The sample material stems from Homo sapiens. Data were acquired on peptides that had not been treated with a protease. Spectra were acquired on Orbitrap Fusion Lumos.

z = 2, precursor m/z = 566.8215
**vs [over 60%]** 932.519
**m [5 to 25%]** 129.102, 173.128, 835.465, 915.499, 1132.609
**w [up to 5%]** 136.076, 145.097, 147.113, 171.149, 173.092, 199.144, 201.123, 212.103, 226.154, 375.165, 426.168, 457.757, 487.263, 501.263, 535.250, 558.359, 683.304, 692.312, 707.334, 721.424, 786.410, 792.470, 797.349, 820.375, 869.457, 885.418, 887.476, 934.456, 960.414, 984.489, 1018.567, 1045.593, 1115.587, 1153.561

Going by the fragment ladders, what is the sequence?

Precursor neutral mass is 1131.628 Da (m/z 566.8215, charge state 2+).

y-ion series, C-terminus onward, starting at 19.018 (water plus a proton):
y1 147.113: +128.095 = K
y? 558.359: +411.246 = a stretch of undetermined residues
y? 721.424: +163.065 = Y
y? 835.465: +114.041 = N
y? 932.519: +97.054 = P
y? 1045.593: +113.074 = L/I
Interval from the last y ion to the full peptide (MH+): 87.04 = S

That gives SLPNY[411.246 Da]K; these steps do not settle the rest. Leu and Ile weigh the same, so both are written L.

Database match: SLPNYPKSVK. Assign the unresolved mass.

- PKSV: calculated 411.248, observed 411.246
Total: 1131.629 Da calculated, 1131.628 Da from the precursor.

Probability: 0.99
Peak assignments: y1-H2O (129.102), imm Y (136.076), y1 (147.113), a2 (173.128), b2 (201.123), PN internal (212.103), PK internal (226.154), PNY internal (375.165), y8-H2O 2+ (457.757), y5 (558.359), y6 (721.424), y7 (835.465), b8-H2O (869.457), y8-NH3 (915.499), y8 (932.519), y9 (1045.593)